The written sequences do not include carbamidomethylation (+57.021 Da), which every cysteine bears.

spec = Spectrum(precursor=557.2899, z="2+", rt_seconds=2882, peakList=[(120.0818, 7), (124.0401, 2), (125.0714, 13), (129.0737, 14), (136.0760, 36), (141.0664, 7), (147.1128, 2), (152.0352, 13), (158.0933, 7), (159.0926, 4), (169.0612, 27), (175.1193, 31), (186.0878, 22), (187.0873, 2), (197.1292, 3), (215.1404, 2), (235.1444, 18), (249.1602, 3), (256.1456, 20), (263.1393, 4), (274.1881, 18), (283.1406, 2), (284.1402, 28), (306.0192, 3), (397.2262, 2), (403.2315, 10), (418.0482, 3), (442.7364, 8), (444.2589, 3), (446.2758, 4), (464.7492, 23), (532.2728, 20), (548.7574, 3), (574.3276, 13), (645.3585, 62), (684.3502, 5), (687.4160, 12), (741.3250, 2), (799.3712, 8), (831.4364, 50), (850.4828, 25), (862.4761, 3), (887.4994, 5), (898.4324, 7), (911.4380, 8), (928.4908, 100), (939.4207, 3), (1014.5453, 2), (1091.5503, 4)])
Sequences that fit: {"GQPWLEEVR": "99%"}
Precursor mass error: +3.4 ppm
Matched intensity: 63%
Backbone bonds with an ion: 7 of 8
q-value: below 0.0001
From protein: Hypothetical transglycolase (BruAb1_1443, Q57C61)
Location: 248-256
Species: Brucella abortus
Neutral mass: 1112.565 Da
Fragment matches:
y1 175.1193
y2 274.1881
y3 403.2315
y4 532.2728
y5 645.3585
y6 831.4364
y7 928.4908
y7^2 464.7492
b2 186.0878
b3 283.1406
b2-17 169.0612
a2 158.0933
internal PW-28 256.1456
internal PW 284.1402
internal PWL 397.2262
Imm-W 159.0926

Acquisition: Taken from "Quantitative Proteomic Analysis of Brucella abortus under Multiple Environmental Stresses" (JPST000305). Material from Brucella abortus was analysed. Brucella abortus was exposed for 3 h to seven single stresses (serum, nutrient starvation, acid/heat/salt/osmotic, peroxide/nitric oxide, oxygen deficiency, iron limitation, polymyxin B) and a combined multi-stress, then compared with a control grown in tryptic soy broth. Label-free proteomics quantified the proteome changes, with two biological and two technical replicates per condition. Sample details: strain: 104-M; material: cells. The proteins were cleaved with trypsin. Measured on Q Exactive.